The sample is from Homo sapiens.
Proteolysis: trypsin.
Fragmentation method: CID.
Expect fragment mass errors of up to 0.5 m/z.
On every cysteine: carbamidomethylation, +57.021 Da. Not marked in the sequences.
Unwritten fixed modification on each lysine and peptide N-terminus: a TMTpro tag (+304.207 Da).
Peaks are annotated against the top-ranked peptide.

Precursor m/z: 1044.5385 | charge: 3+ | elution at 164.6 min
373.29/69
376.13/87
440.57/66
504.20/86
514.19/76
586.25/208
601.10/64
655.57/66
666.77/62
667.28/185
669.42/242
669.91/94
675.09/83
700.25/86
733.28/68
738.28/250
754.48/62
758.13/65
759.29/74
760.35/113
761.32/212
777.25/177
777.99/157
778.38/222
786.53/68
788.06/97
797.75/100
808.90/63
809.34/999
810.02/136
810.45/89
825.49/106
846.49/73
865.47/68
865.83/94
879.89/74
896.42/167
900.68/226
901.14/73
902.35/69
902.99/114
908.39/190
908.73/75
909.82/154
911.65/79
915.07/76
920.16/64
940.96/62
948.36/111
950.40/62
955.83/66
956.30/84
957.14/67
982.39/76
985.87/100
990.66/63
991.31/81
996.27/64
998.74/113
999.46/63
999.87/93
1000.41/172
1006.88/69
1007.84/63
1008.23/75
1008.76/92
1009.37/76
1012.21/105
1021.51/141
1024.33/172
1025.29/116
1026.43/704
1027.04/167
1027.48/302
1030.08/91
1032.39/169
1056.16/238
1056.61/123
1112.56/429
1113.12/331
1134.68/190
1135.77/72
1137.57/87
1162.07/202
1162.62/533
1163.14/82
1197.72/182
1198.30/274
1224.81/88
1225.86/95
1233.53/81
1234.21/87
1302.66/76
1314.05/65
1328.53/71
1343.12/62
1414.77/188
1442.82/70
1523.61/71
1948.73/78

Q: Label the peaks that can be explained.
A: 504.20 = y4, 667.28 = y5, 738.28 = y6, 809.34 = y7, 908.39 = y8, 1021.51 = y9, 1134.68 = y10, 675.09 = y12++, 376.13 = b1, 586.25 = b3, 754.48 = b5, 825.49 = b6, 896.42 = b7, 669.42 = b11++, 777.25 = b13++, 999.46 = b17++, 1056.16 = b18++, 1112.56 = b19++, 1162.62 = b20++, 1197.72 = b21++, 1414.77 = b25++, 940.96 = b16-H2O++, 990.66 = b17-H2O++, 1233.53 = y11 or b22++, 1135.77 = y10 M+1

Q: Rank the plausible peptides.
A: APLPAAAEAQLESDDDVLLVAAYEAER
Confidence in the match: 99%

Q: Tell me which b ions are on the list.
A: b1, b3, b5, b6, b7, b11, b13, b17, b18, b19, b20, b21 and b25.

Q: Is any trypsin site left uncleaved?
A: No missed cleavages.

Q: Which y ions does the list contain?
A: y4, y5, y6, y7, y8, y9, y10 and y12.